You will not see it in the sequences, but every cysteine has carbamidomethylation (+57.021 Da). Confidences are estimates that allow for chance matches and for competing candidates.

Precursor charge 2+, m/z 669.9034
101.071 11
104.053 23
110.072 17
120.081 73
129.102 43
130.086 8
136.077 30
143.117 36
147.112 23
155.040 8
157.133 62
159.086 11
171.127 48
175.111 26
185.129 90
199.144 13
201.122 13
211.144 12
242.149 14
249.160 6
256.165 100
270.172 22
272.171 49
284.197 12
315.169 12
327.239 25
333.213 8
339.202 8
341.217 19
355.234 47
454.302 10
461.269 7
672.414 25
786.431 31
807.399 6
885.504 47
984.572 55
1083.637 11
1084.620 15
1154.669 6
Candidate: AIAVVVDPIQSVK
Confidence in the match: almost certain
Modified residues: none
Elemental formula: C61H107N15O18
Theoretical neutral mass: 1337.7919 Da
Mass error: +0.3 ppm
Intensity explained: 60%
Backbone bonds with an ion: 8 of 12
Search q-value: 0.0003
Identified fragments: 101.071 Q immonium, 129.102 y1-H2O, 130.086 y1-NH3, 147.112 y1, 157.133 a2, 185.129 b2, 199.144 internal VV, 211.144 internal PI, 242.149 internal IQ, 256.165 b3, 284.197 internal IAV, 327.239 a4, 333.213 y3, 339.202 internal PIQ, 355.234 b4, 454.302 b5, 461.269 y4, 786.431 y7, 885.504 y8, 984.572 y9, 1083.637 y10, 1154.669 y11

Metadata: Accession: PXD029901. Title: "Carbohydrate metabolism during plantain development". In terms of species, the sample is from Musa AAB Group. The sample: material: fruit pulp; extract: phenol extraction, ammonium acetate precipitation, tryptic digest. Cleavage enzyme: trypsin. MS used: Q Exactive.